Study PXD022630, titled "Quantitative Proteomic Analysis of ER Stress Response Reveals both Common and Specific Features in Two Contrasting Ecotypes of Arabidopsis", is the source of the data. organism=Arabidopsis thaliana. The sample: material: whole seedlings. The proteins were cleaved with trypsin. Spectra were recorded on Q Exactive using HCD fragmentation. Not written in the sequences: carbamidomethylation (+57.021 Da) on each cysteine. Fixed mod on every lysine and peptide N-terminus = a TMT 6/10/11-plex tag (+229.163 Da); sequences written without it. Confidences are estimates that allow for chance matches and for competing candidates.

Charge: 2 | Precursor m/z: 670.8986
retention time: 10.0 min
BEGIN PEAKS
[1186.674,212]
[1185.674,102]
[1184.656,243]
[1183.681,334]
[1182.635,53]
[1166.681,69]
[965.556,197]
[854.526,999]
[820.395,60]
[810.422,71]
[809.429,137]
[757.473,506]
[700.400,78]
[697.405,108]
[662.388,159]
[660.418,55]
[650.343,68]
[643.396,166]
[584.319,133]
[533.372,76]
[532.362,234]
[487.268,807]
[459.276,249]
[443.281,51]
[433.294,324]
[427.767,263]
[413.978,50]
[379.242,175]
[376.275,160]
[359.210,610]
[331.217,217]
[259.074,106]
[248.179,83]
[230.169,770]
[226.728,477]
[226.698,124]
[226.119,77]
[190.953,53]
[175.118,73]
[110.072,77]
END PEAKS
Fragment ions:
376.275: y1 +K
433.294: y2 +G
532.362: y3 +V
660.418: y4 +Q
757.473: y5 +P
379.242: y5²⁺
854.526: y6 +P
427.767: y6²⁺
359.210: b1 +E
487.268: b2 +Q
584.319: b3 +P
809.429: b5 +PQ
643.396: y4-NH3
331.217: a1
459.276: a2
662.388: prec-NH3²⁺
226.119: internal QP
230.169: cleaved tag
533.372: y3 13C
810.422: b5 13C
Proposed peptides:
1. EQPPQVGK | 99%
Formula: C54[13C]8H103N13[15N]2O17 | Cleavages seen: 7 of 7 | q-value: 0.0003 | Residues the ladder does not order: none